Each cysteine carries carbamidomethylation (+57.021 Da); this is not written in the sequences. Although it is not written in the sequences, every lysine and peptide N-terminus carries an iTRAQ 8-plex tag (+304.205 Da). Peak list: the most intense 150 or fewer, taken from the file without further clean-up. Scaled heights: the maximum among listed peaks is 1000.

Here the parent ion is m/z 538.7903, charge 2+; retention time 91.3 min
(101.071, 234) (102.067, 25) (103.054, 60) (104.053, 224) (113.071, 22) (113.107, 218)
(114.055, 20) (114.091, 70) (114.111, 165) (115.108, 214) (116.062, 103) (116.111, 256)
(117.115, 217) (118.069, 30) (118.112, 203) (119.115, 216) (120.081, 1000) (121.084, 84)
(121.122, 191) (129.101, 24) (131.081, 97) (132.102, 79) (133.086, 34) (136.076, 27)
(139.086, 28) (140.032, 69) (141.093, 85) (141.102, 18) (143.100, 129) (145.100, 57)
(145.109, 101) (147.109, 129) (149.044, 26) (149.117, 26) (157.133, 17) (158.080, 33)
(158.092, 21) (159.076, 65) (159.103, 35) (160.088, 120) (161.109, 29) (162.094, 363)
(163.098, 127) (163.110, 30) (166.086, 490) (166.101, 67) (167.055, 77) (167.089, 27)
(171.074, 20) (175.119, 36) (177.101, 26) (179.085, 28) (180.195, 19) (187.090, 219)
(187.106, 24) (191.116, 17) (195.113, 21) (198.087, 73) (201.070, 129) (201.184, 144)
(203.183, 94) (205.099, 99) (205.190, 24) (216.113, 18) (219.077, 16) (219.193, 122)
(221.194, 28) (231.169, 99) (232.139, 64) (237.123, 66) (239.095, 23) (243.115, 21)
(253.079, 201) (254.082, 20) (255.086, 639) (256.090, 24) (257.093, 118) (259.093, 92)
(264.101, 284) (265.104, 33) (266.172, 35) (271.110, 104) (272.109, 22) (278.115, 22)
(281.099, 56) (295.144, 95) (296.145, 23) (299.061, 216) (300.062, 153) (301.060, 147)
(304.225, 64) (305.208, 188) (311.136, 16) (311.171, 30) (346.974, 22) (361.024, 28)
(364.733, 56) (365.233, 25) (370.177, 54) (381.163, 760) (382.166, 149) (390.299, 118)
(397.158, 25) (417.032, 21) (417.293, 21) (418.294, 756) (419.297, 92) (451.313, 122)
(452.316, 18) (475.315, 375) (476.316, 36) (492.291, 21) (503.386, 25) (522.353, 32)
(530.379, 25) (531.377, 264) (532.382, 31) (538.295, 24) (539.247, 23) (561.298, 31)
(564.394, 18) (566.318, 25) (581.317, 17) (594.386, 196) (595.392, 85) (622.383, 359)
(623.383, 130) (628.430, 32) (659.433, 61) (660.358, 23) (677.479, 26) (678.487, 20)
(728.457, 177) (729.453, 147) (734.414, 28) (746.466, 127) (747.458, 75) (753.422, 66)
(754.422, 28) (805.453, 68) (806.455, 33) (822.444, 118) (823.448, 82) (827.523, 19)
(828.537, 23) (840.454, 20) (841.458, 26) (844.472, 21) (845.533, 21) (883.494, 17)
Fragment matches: 104.05 [immonium M]; 113.11 [tag reporter]; 114.11 [tag reporter]; 115.11 [tag reporter]; 116.11 [tag reporter]; 117.12 [tag reporter]; 118.11 [tag reporter]; 119.12 [tag reporter]; 121.12 [tag reporter]; 166.09 [y1+]; 167.09 [y1+ iso1]; 237.12 [y2+]; 305.21 [intact tag]; 390.30 [a1+]; 418.29 [b1+]; 419.30 [b1+ iso1]; 475.32 [b2+]; 476.32 [b2+ iso1]; 594.39 [a3+]; 595.39 [a3+ iso1]; 622.38 [b3+]; 623.38 [b3+ iso1]; 753.42 [b4+]; 754.42 [b4+ iso1]; 822.44 [b5-H2O+]; 823.45 [b5-H2O+ iso1]; 840.45 [b5+]
Proposed sequence: LGFMSAF [0.95]
Elemental formula: C44[13C]7H77N10[15N]O12S; Mass error: -1.7 ppm; Matched intensity: 34%; Cleavages seen: 6 of 6; Protein's organism: Homo sapiens; Peptide ends: one end was not made by the enzyme

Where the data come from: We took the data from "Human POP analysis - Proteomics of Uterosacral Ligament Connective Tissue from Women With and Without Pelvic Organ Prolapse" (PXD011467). Sample from Homo sapiens. Tissue ground in liquid nitrogen, extracted in SDS/DTT/Tris buffer at 95 °C with sonication, tryptic digestion, iTRAQ labelling, LC-MS/MS on a Q Exactive. The sample: material: uterosacral ligament connective tissue. Protein digestion was performed with trypsin. Acquisition was done on Q Exactive.